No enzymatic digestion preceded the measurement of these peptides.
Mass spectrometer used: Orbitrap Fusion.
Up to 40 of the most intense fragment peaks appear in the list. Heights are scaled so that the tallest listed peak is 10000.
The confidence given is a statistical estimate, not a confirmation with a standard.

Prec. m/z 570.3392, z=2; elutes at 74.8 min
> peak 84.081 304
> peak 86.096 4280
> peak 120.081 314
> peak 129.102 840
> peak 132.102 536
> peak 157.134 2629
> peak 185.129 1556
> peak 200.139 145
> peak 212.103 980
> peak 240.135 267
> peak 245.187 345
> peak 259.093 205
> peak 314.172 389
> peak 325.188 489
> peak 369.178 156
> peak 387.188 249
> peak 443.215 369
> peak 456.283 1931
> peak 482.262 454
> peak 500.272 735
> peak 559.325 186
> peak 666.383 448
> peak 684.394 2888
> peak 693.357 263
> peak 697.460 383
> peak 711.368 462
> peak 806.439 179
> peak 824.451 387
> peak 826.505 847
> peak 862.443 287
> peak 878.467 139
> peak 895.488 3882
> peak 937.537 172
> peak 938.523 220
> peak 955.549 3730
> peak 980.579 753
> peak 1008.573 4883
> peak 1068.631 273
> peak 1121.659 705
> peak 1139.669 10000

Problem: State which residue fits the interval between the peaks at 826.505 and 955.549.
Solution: Delta = 129.044; match: glutamate (E) (residue mass 129.043).

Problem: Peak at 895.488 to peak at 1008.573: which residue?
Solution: For a gap of 113.085, the match is leucine or isoleucine (L/I), with residue mass 113.084.

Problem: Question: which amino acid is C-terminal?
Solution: Leucine or isoleucine [L/I].

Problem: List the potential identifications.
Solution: ALEEKIPNIL - high, 99%

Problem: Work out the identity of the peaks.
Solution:
1139.67: prec
1008.57: b9
86.10: imm L/I
895.49: b8
955.55: y8
684.39: b6
157.13: a2
456.28: y4
185.13: b2
212.10: int(PN)
826.51: y7
980.58: a9
500.27: int(LEEK)
132.10: y1
325.19: int(IPN)
666.38: b6-18
314.17: b3
697.46: y6
443.22: b4
245.19: y2
84.08: imm K-17
1068.63: y9
387.19: int(EEK)
938.52: y8-17
259.09: int(EE)
937.54: y8-18
369.18: int(EEK-18)
878.47: b8-17